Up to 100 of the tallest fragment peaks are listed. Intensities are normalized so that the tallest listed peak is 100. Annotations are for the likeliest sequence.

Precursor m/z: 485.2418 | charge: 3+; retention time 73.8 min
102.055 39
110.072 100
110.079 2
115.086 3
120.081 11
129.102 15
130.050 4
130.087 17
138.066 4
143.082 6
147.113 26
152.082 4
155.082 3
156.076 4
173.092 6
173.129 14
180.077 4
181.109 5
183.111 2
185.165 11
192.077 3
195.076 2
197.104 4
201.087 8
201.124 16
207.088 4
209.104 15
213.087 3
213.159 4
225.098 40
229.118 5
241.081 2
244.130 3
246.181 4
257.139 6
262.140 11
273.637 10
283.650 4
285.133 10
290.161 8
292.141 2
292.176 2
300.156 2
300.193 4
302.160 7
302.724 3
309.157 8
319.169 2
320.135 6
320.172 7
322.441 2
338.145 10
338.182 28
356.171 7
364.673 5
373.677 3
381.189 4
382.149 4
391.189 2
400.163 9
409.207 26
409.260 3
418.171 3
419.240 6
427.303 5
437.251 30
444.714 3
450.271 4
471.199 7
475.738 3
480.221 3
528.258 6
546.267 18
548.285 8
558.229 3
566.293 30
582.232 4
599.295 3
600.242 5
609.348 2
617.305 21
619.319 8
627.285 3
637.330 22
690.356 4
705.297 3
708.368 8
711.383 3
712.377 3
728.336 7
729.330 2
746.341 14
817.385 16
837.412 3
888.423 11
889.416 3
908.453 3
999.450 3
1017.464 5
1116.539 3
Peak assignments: 147.113 y1 +K, 262.140 y2 +D, 409.207 y3 +F, 546.267 y4 +H, 273.637 y4²⁺, 617.305 y5 +A, 309.157 y5²⁺, 746.341 y6 +E, 373.677 y6²⁺, 817.385 y7 +A, 888.423 y8 +A, 444.714 y8²⁺, 1017.464 y9 +E, 1116.539 y10 +V, 225.098 b2 +HS, 338.182 b3 +I, 437.251 b4 +V, 566.293 b5 +E, 283.650 b5²⁺, 637.330 b6 +A, 319.169 b6²⁺, 708.368 b7 +A, 837.412 b8 +E, 908.453 b9 +A, 129.102 y1-H2O, 130.087 y1-NH3, 244.130 y2-H2O, 528.258 y4-H2O, 599.295 y5-H2O, 728.336 y6-H2O, 364.673 y6-H2O²⁺, 999.450 y9-H2O, 207.088 b2-H2O, 320.172 b3-H2O, 419.240 b4-H2O, 548.285 b5-H2O, 619.319 b6-H2O, 690.356 b7-H2O, 197.104 a2, 115.086 AA-CO internal, 143.082 AA internal, 173.092 EA-CO internal, 173.129 SI-CO internal, 181.109 AH-CO internal, 183.111 SI-H2O internal, 185.165 IV-CO internal, 201.087 EA internal, 201.124 SI internal, 209.104 AH internal, 213.159 IV internal, 229.118 VE internal, 257.139 HF-CO internal, 285.133 HF internal, 300.156 VEA internal, 300.193 SIV internal, 320.135 EAH-H2O internal, 338.145 EAH internal, 356.171 AHF internal, 400.163 HFD internal, 471.199 AHFD internal, 102.055 Imm-E, 110.072 Imm-H, 120.081 Imm-F
Leading candidate: HSIVEAAEAHFDK (high, 99%)
PTMs: none
Formula: C64H96N18O21
Monoisotopic mass: 1452.6997 Da
Share of listed intensity explained: 86%
Backbone bonds with an ion: 11 of 12
From protein: Cardiac phospholamban (CELE_ZK809.8, A5Z2S9)
Location: 16-28
Species: Caenorhabditis elegans
Order not fixed by the main ion series: H1-S2

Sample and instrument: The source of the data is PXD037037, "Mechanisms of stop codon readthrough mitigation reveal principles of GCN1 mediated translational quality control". Species listed for the study: Caenorhabditis elegans and Homo sapiens. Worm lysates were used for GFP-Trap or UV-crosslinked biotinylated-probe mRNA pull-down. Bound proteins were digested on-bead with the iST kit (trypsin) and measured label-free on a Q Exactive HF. Protease for the digest: trypsin. The spectra come from Q Exactive HF, and fragmentation was by HCD.